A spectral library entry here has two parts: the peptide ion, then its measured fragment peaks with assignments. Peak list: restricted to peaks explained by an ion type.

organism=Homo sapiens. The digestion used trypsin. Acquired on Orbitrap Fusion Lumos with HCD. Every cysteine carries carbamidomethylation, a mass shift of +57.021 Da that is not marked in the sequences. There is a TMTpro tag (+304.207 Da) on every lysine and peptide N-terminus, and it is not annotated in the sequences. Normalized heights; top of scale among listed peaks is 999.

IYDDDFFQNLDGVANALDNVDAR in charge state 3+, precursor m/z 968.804
120.081 691 imm(F)
175.119 109 y1
200.139 66 NL-CO internal
228.134 78 NL internal
243.109 88 QN internal
246.156 626 y2
276.134 143 FQ internal
305.214 45 intact tag
361.183 107 y3
390.177 41 FQN internal
390.304 51 a1
418.299 249 b1
574.294 315 y5
581.362 86 b2
689.321 157 y6
696.389 122 b3
802.406 174 y7
811.416 117 b4
873.442 178 y8
926.443 938 b5
987.485 334 y9
1041.497 90 y10-NH3
1045.517 113 a6
1055.498 54 b6-H2O
1058.521 693 y10
1073.510 999 b6
1157.589 75 y11
1192.585 56 a7
1193.585 58 a7 13C
1197.587 43 y12-NH3
1214.611 301 y12
1220.579 418 b7
1329.639 284 y13
1348.638 174 b8
1442.723 83 y14
1462.675 53 b9
1463.680 82 b9 13C
1556.762 44 y15
Certainty: almost certain, 99%

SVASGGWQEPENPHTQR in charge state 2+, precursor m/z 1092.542
175.119 193 y1
235.118 62 PH internal
303.177 106 y2
305.214 149 intact tag
364.251 80 a1
392.246 536 b1
404.225 166 y3
463.320 146 a2
473.305 66 b2-H2O
491.315 422 b2
562.352 499 b3
621.311 102 y5-NH3
638.336 652 y5
649.384 273 b4
706.405 132 b5
735.352 98 y6-NH3
752.379 361 y6
763.427 193 b6
921.511 145 a7
949.505 194 b7
961.453 83 y8-NH3
978.474 999 y8
1077.564 219 b8
1078.567 243 b8 13C
1084.036 566 prec-NH3++
1107.516 165 y9
1108.519 207 y9 13C
1178.610 69 a9
1179.612 71 a9 13C
1206.606 478 b9
1207.609 480 b9 13C
1218.552 60 y10-NH3
1235.577 110 y10
1432.704 78 b11
1433.701 113 b11 13C
1478.676 84 y12
1535.696 101 y13
1546.741 120 b12
1547.747 221 b12 13C
1622.724 138 y14
1693.761 168 y15
Certainty: almost certain, 99%

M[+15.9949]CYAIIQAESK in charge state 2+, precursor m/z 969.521
305.214 138 intact tag
451.320 136 y1
538.352 191 y2
667.395 92 y3
738.430 146 y4
775.342 56 b3
782.382 161 b4-CH4SO
846.381 188 b4
866.490 217 y5
895.466 243 b5-CH4SO
931.472 46 a5
937.521 999 prec-CH4SO++
959.465 167 b5
979.574 237 y6
1008.550 210 b6-CH4SO
1072.550 128 b6
1092.657 87 y7
1136.608 97 b7-CH4SO
1163.694 88 y8
1200.604 46 b7
1207.648 76 b8-CH4SO
1326.759 83 y9
1336.688 61 b9-CH4SO
1486.783 64 y10
Certainty: almost certain, 99%

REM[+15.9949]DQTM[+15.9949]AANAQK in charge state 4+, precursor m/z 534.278
158.092 52 AN-CO internal
186.087 70 AN internal
257.124 56 AAN internal
281.680 132 y2-NH3++
290.193 45 y2++
305.214 175 intact tag
426.714 149 b4++
451.320 999 y1
490.743 65 b5++
532.262 273 b6-H2O++
541.267 361 b6++
561.367 51 y2-H2O
562.352 283 y2-NH3
579.378 401 y2
614.785 583 b7++
650.303 497 b8++
650.415 158 y3
685.822 146 b9++
742.843 117 b10++
743.345 143 b10++ 13C
747.432 62 y4-NH3
764.457 113 y4
778.361 39 b11++
Certainty: almost certain, 99%